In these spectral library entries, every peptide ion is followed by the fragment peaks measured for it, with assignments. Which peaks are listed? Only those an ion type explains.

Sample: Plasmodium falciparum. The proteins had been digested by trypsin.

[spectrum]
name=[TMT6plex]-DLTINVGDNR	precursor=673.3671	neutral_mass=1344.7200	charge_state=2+
ProductMz, Relative, Ion
112.09, 65, Imm-R-NH3
158.09, 67, y1-NH3
175.12, 256, y1
230.17, 412, tag ion
272.13, 228, y2-NH3
289.16, 999, y2
317.20, 39, a1
345.20, 284, b1
430.29, 61, a2
458.28, 124, b2
541.32, 48, b3-H2O
559.33, 251, b3
664.36, 75, precursor-H2O^2
664.85, 80, precursor-NH3^2
786.45, 259, b5
787.40, 46, y7
885.52, 80, b6
888.45, 77, y8
1001.54, 155, y9
1057.57, 204, b8
Estimated confidence: 99%

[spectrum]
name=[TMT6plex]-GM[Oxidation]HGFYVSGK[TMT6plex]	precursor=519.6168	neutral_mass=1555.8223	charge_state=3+
ProductMz, Relative, Ion
110.07, 358, Imm-H
120.08, 333, Imm-F
136.08, 436, Imm-Y
230.17, 600, tag ion
286.15, 612, b3^2
314.66, 999, b4^2
370.23, 54, b2-CH4SO
376.27, 206, y1
388.19, 308, b5^2
433.30, 232, y2
434.23, 74, b2
469.72, 72, b6^2
507.29, 51, b3-CH4SO
564.31, 92, b4-CH4SO
571.28, 69, b3
619.40, 315, y4
628.31, 74, b4
711.38, 99, b5-CH4SO
782.46, 156, y5
Estimated confidence: 99%